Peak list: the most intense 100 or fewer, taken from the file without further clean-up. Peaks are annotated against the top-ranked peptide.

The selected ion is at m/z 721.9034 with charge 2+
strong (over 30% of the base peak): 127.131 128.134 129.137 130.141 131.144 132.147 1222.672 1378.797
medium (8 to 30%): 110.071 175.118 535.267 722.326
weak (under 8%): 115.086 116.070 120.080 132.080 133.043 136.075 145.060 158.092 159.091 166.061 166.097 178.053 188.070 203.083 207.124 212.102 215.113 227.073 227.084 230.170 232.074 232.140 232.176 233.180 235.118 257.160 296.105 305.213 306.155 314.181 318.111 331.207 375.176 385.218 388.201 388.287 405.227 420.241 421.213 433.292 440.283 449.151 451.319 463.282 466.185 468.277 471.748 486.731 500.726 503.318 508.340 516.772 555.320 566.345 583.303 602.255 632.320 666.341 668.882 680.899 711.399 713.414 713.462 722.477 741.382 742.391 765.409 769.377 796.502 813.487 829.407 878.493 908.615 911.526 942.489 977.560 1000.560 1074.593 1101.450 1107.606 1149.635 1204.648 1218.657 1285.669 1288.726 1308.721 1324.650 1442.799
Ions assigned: 175.118 is y1+, 232.140 is y2+, 331.207 is y3+, 713.462 is y7+, 468.277 is b1+, 583.303 is b2+, 829.407 is b4+, 942.489 is b5+, 158.092 is y1-NH3+, 215.113 is y2-NH3+, 314.181 is y3-NH3+, 385.218 is y4-NH3+, 796.502 is y8-CH4SO+, 911.526 is y9-CH4SO+, 666.341 is b3-CH4SO+, 765.409 is b4-CH4SO+, 878.493 is b5-CH4SO+, 977.560 is b6-CH4SO+, 440.283 is a1+, 1442.799 is p+, 136.075 is Y immonium, 305.213 is whole tag, 127.131 is reporter ion, 128.134 is reporter ion, 129.137 is reporter ion, 130.141 is reporter ion, 131.144 is reporter ion, 132.147 is reporter ion
Suggested sequence: (+304.21)-YDM(+15.99)VLVAVGR (90%)
Molecular formula: C58[13C]7H108N14[15N]2O18S; Monoisotopic mass: 1441.7924 Da; Bonds covered: 8 of 9; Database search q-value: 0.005; Stretches of unproven order: V6-A7

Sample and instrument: The proteins were cleaved with trypsin. The spectra were recorded on Orbitrap Exploris 480. Peaks come from MaxQuant's processed lists, in which most multiply charged fragments are given as 1+.